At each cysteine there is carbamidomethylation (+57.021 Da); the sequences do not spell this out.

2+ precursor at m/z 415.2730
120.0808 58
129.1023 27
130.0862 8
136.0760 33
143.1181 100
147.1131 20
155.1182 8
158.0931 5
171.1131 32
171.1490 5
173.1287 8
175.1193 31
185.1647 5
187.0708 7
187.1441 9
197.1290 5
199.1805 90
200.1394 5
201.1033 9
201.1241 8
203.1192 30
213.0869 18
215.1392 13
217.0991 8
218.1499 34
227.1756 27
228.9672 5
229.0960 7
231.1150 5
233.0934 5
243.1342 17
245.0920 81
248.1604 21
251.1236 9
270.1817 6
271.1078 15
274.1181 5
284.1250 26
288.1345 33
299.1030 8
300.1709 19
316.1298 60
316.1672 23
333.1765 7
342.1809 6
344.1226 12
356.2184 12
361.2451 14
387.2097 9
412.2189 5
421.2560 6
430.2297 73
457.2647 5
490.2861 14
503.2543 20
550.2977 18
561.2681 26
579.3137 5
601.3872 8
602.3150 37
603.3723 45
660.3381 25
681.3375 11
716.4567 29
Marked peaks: 129.10 is y1-H2O | 130.09 is y1-NH3 | 147.11 is y1 | 199.18 is a2 | 227.18 is b2 | 248.16 is y2 | 356.22 is b3 | 361.25 is y3 | 603.37 is y5 | 716.46 is y6
Possible identities:
  LIEIITK | 98%
Mods: none
Chemical formula: C39H72N8O11
Cleavages seen: 6 of 6
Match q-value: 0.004
Observed mass: 828.531 Da
Order not fixed by the main ion series: none

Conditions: The sample: organism: Metallosphaera javensis; material: whole cells; treatment: none (host monoculture). Enzyme: trypsin. The instrument in this experiment was Orbitrap Exploris 480; ions were fragmented by HCD.